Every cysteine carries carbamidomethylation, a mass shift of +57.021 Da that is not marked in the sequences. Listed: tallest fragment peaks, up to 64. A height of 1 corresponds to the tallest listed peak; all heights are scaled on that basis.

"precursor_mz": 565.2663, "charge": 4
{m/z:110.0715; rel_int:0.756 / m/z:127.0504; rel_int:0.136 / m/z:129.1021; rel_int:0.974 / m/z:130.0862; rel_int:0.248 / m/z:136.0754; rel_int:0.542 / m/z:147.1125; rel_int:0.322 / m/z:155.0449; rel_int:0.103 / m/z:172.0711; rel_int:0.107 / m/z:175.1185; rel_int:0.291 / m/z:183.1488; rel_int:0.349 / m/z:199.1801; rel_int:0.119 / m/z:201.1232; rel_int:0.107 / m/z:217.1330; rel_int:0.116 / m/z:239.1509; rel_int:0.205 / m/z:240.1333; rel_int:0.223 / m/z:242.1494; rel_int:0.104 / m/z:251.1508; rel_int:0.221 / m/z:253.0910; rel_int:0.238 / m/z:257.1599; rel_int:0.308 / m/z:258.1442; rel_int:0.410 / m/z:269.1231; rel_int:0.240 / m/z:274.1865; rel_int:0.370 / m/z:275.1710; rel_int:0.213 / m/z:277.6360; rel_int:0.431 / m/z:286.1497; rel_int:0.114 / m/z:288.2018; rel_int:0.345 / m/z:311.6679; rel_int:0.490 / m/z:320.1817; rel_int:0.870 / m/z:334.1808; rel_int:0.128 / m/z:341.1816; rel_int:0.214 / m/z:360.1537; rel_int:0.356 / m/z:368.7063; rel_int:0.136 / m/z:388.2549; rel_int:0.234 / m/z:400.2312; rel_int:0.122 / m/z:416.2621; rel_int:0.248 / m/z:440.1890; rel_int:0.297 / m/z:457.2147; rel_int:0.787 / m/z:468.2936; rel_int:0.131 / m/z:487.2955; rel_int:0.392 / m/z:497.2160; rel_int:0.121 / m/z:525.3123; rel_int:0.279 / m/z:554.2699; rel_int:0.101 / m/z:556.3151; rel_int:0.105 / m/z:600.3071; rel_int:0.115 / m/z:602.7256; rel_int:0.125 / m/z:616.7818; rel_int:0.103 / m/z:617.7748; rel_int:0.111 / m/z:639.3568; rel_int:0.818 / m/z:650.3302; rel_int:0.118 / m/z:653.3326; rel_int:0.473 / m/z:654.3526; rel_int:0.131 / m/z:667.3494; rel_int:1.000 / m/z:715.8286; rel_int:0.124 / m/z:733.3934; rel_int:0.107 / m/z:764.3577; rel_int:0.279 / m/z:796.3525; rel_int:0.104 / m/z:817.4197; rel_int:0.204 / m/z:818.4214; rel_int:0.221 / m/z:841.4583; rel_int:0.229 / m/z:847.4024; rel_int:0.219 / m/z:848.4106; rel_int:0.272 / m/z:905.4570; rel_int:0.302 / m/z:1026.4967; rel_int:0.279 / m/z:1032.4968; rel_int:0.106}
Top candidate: GNERPIPFDHMM[Oxidation]YEHLQK
ID confidence: 55%
Runners-up: GNERPIPFDHM[Oxidation]MYEHLQK (confidence 45%)
The doubt is over which residue is modified.
Precursor neutral mass: 2257.036 Da
Fragment matches (top candidate): 667.35 (b6+), 129.10 (y1-H2O+), 639.36 (a6+), 457.21 (b4+), 110.07 (imm. H), 136.08 (imm. Y), 277.64 (b5++), 258.14 (y2-NH3+), 360.15 (int. PFD), 147.11 (y1+), 257.16 (y2-H2O+), 440.19 (b4-NH3+), 1026.50 (b9+), 525.31 (y4+), 764.36 (y12-CH4SO++), 130.09 (y1-NH3+), 269.12 (b5-NH3++), 388.25 (y3+), 275.17 (y2+), 817.42 (y6+), 654.35 (y5+), 334.18 (b6++), 497.22 (int. PFDH), 650.33 (b6-NH3+), 172.07 (b2+), 796.35 (y12++), 155.04 (b2-NH3+), 616.78 (y9++), 554.27 (b5+)

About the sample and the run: Biological source: Homo sapiens. Protein digestion was performed with trypsin. Fragmentation method: HCD.